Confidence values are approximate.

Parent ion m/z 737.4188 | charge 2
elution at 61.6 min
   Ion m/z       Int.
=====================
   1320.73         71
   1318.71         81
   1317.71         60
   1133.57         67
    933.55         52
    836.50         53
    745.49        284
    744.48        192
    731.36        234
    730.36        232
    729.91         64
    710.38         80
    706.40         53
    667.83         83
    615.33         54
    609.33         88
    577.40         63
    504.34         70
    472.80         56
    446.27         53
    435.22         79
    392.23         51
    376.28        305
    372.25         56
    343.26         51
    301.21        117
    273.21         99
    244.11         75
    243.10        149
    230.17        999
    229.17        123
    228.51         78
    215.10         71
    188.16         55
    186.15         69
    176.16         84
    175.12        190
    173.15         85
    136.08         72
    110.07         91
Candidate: [+229.1629]-AANEDPASIK[+229.1629]
Probability correct: 0.99
Calculated monoisotopic mass: 1472.8241 Da | Mass error: -0.7 ppm | Share of listed intensity explained: 42% | Cleavages seen: 5 of 9 | Protein: Nucleolar pre-ribosomal-associated protein 1 (URB1, P34241) | Residues: 971-980 | Taxon: Saccharomyces cerevisiae | Precursor neutral mass: 1472.823 Da | Residues the ladder does not order: N3-E4, P6-I9
Interpreted peaks: 376.28 y1 +K[+229.1629], 744.48 y5, 301.21 b1 +[+229.1629]-A, 372.25 b2 +A, 615.33 b4 +NE, 730.36 b5 +D, 273.21 a1, 230.17 intact tag

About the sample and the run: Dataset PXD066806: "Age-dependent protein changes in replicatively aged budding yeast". Taxon: Saccharomyces cerevisiae. The sample: strain: BY4743 (diploid); material: isolated nuclei. Digestion enzyme: trypsin. Instrument for these spectra: Q Exactive.